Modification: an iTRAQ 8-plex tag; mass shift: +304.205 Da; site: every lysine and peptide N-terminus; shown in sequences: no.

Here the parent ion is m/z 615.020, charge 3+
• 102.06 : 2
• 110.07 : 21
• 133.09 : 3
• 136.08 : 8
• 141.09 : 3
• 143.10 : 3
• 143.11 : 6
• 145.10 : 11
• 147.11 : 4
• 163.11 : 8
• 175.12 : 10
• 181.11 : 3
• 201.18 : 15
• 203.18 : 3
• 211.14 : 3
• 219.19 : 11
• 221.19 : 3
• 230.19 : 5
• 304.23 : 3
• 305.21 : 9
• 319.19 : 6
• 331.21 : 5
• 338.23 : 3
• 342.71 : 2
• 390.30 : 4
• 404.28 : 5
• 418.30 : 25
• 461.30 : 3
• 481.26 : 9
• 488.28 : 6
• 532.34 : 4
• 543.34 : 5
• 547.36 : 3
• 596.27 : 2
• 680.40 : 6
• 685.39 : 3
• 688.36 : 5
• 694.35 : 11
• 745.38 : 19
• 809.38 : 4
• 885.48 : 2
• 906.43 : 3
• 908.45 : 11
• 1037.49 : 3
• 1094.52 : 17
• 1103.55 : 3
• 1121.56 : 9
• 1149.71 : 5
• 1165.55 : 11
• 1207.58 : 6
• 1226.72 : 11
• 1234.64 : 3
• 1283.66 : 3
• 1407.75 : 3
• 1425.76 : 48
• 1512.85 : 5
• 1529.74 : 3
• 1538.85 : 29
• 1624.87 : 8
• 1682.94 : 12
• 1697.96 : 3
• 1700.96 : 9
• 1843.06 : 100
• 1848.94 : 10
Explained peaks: y1 175.12, y3 331.21, y6 694.35, y7 809.38, y10 1425.76, b1 418.30, b5 1149.71, b8 1512.85, y10-H2O 1407.75, a1 390.30, parent 1843.06, Imm-E 102.06, Imm-Y 136.08, tag ion 305.21
Best match: LPSKDYAEVGR
Confidence: 98%
PTMs: only the fixed ones
Chemical formula: C68[13C]14H135N21[15N]2O24
Theoretical neutral mass: 1842.0461 Da
Intensity explained: 41%
Bonds covered: 5 of 10
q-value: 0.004
Precursor neutral mass: 1842.038 Da
Cleavage: one end was not made by the enzyme
Order not shown by the fragments: P2-K4, Y6-E8, V9-G10

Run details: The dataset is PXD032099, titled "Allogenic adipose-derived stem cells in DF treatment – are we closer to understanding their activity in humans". Sample species: Homo sapiens. Conditions of this sample: material: wound scraping; clinical group: neuropathic diabetic foot ulcer. enzyme=trypsin. The mass spectrometer was Q Exactive. These are deconvoluted peaks, so an ion of higher charge, the precursor included, can appear at its 1+ m/z.